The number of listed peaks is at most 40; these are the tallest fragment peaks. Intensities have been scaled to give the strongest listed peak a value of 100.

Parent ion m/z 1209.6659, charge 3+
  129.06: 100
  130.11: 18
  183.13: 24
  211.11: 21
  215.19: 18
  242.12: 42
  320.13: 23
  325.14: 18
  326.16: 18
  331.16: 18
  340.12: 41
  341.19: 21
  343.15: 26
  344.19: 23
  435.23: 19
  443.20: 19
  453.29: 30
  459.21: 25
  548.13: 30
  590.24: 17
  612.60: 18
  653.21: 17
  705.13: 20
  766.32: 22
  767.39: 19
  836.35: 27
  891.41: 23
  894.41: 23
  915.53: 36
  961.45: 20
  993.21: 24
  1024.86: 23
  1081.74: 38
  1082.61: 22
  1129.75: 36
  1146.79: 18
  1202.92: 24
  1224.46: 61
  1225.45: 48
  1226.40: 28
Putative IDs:
- LKPLELTQTHWVTLHNIHQLPPDQSQIQLAK - toss-up
Precursor neutral mass: 3625.976 Da
Annotated peaks:
y1-H2O+: 129.06
y11+: 1224.46
y11+ M+1: 1225.45
b2+: 242.12
b18++: 1081.74
y8+ or y16++: 915.53
y29+++: 1129.75
y4+: 459.21
b4-NH3+: 435.23
y3+: 331.16

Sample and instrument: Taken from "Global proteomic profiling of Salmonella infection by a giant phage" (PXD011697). Sample species: Salmonella phage SPN3US. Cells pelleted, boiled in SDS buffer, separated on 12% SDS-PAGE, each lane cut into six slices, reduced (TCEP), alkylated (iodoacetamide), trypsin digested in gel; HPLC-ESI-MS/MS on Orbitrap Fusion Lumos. Protein digestion was performed with trypsin. The peptides were measured on Orbitrap Fusion Lumos. Fragment masses are of low resolution, good to about 0.5 m/z.